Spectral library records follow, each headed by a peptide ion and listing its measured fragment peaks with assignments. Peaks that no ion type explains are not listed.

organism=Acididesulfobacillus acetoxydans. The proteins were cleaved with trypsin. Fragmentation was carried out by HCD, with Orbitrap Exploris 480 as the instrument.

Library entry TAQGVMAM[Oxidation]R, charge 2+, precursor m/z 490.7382
101.072 72 immonium Q
104.054 6 immonium M
112.088 7 immonium R-NH3
129.115 6 immonium R
145.098 89 a2
173.093 42 b2
175.120 37 y1
301.155 8 b3
322.158 10 y2
329.195 12 y3-CH4SO
358.174 7 b4
393.194 40 y3
460.236 30 y4-CH4SO
524.234 61 y4
559.302 15 y5-CH4SO
616.328 78 y6-CH4SO
623.306 12 y5
680.327 100 y6
744.386 58 y7-CH4SO
791.360 20 y7-NH3
808.384 42 y7
Conf.: confident